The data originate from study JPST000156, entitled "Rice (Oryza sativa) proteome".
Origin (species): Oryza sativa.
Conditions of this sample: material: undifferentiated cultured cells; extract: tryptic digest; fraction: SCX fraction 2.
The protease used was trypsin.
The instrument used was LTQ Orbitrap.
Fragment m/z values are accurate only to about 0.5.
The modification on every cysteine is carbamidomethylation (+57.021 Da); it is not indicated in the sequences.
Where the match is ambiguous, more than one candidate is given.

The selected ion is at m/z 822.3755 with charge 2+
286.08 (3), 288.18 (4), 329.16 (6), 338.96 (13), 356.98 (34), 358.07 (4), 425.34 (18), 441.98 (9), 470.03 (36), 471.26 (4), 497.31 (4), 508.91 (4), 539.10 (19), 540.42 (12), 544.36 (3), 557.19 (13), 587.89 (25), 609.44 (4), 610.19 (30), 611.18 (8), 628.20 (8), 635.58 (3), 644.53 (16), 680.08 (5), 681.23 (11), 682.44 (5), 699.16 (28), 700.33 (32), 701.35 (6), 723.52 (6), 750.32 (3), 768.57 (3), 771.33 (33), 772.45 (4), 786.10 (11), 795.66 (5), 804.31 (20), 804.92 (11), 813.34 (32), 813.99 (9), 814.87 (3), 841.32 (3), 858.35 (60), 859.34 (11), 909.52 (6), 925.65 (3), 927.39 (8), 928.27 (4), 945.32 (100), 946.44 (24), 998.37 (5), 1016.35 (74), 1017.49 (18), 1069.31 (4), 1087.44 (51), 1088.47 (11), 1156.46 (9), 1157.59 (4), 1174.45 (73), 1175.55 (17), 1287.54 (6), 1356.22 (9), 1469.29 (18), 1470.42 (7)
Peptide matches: {"(pyro)-QSSALSAASSACDHIR": "99%"}
Mods: cyclisation to pyroglutamate on the N-terminus; Chemical formula: C65H106N22O26S; Calculated mass: 1642.7369 Da; Error: -0.3 ppm; Matched intensity: 86%; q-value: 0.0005; Protein's organism: Oryza sativa; Measured neutral mass: 1642.736 Da
Assignments:
y2 288.18
y3 425.34
y4 540.42
y5 700.33
y6 771.33
y7 858.35
y8 945.32
y9 1016.35
y9^2+ 508.91
y10 1087.44
y10^2+ 544.36
y11 1174.45
y11^2+ 587.89
y12 1287.54
y12^2+ 644.53
y14^2+ 723.52
b3 286.08
b4 356.98
b5 470.03
b6 557.19
b7 628.20
b8 699.16
b9 786.10
y7-NH3 841.32
y9-H2O 998.37
y10-H2O 1069.31
y11-H2O 1156.46
b4-H2O 338.96
b6-H2O 539.10
b7-H2O 610.19
b8-H2O 681.23
a4 329.16
a5 441.98
precursor-H2O^2+ 813.34
b4 isotope 358.07
y5 isotope 701.35
y6 isotope 772.45
y7 isotope 859.34
y8 isotope 946.44
y9 isotope 1017.49
y10 isotope 1088.47
y11-H2O isotope 1157.59
y11 isotope 1175.55